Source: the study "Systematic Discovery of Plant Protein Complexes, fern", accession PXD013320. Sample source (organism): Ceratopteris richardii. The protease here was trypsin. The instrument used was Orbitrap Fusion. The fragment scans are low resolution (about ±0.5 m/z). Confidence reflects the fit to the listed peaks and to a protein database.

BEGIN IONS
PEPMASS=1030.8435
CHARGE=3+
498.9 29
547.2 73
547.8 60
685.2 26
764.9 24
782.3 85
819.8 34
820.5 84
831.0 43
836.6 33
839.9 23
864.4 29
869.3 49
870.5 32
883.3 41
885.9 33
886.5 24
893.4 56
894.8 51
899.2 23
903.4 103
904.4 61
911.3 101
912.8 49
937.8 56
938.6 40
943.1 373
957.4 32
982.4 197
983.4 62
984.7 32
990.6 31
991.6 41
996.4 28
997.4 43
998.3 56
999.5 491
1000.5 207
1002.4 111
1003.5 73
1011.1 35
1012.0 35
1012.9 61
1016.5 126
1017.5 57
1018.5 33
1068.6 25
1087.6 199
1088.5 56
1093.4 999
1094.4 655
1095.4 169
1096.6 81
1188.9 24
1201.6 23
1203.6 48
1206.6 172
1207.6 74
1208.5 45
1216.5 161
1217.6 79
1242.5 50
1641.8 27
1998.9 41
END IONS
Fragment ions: 996.4 (y8), 498.9 (y8++), 1093.4 (y9 +P), 547.2 (y9++), 1206.6 (y10 +I), 839.9 (y16++), 1002.4 (y19++ +EPV), 1203.6 (y23++), 685.2 (b7), 903.4 (b9 +AF), 1016.5 (b10 +I), 1216.5 (b12 +AE), 836.6 (b17++), 893.4 (b19++ +GG), 943.1 (b20++ +V), 999.5 (b21++ +I), 831.0 (y16-H2O++), 990.6 (b21-H2O++), 1087.6 (b11 or b23-H2O++), 904.4 (b9 13C), 1017.5 (b10 13C), 1094.4 (y9 13C), 1207.6 (y10 13C), 1217.6 (b12 13C)
Candidate peptides:
- EGAENIAAFIAEPVMGAGGVIPPPETYFDK	90%
Modified residues: none; Theoretical neutral mass: 3089.5056 Da; Precursor error: +1.0 ppm; Bonds covered: 11 of 29; Protein: Uncharacterized protein (KP509_33G063600, A0A8T2QQI0); Location: 252-281; Taxon: Ceratopteris richardii